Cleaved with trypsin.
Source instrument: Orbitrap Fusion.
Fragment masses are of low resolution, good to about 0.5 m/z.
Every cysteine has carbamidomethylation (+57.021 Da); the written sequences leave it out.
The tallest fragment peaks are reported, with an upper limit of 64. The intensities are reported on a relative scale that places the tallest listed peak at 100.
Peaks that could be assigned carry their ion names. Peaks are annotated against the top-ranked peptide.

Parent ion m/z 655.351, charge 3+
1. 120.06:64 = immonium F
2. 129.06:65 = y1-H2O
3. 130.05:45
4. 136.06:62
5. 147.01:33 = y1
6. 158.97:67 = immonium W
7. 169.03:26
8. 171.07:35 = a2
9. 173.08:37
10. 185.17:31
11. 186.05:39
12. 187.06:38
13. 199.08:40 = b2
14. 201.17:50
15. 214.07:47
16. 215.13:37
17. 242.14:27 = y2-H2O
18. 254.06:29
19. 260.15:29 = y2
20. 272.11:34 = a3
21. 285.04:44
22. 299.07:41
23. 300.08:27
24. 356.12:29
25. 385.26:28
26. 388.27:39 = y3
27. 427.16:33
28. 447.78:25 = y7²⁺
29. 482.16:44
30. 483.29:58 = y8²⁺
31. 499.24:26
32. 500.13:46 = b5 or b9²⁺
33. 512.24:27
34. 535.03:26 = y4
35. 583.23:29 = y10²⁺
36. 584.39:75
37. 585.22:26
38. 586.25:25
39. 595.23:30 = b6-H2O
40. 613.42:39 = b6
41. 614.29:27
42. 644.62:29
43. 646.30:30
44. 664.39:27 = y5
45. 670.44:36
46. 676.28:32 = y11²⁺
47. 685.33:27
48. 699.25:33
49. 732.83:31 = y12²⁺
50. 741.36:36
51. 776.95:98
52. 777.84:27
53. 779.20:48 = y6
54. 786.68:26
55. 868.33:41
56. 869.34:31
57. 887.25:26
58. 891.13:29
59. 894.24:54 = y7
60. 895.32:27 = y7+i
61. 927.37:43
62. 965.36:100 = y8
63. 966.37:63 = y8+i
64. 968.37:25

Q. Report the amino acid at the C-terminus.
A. Residue: lysine (K).

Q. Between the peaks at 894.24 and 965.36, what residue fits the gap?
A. The separation is 71.12, consistent with alanine (A) at residue mass 71.04.

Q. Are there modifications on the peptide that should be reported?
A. Modifications to report: none.

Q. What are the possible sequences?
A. TPTSILWSIADDEFKLK
Posterior probability: 0.99

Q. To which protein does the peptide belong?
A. Protein mahjong (mahj, Q9W2F2, Drosophila melanogaster), residues 1218 to 1234.

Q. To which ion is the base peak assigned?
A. m/z 965.36 is identified as y8, representing the last 8 residues (ADDEFKLK), charge 1+.

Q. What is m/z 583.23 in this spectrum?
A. At m/z 583.23 the ion is y10²⁺, which denotes the last 10 residues (SIADDEFKLK), charge 2+.